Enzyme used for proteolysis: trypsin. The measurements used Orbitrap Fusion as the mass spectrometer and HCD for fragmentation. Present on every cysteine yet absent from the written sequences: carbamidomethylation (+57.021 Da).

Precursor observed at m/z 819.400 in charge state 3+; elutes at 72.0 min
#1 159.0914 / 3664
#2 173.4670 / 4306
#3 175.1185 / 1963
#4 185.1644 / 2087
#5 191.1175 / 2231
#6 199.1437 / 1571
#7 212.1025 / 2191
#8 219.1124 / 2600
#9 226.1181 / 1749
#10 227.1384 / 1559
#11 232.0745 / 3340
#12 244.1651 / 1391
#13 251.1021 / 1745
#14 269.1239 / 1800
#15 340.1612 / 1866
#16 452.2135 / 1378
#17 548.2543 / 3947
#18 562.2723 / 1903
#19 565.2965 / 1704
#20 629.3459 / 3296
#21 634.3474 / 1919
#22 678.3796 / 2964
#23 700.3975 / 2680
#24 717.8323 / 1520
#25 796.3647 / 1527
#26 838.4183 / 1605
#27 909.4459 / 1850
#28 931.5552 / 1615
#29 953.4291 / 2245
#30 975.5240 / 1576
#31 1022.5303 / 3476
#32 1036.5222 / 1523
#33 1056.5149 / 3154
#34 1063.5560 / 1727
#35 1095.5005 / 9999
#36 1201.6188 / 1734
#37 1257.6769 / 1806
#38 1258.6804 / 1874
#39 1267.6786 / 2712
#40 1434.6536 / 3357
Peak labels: 159.0914: W immonium, 175.1185: y1, 212.1025: internal PN, 226.1181: internal PAG, 232.0745: b2, 269.1239: internal PNG, 340.1612: internal PNGA, 452.2135: internal PPAGE, 548.2543: y9 2+, 562.2723: y5, 565.2965: internal PPAGEI, 717.8323: y13 2+, 796.3647: b8, 838.4183: y7, 909.4459: b9, 1022.5303: b10, 1056.5149: y20 2+, 1095.5005: y9, 1434.6536: y13
Candidate sequences:
  ACLPPAGEILPNGAPCYISGWGR (confidence 0.90)
Chemical formula: C109H166N30O31S2; Monoisotopic mass: 2455.1777 Da; Bond coverage: 9 of 22; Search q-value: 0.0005; Neutral mass: 2455.178 Da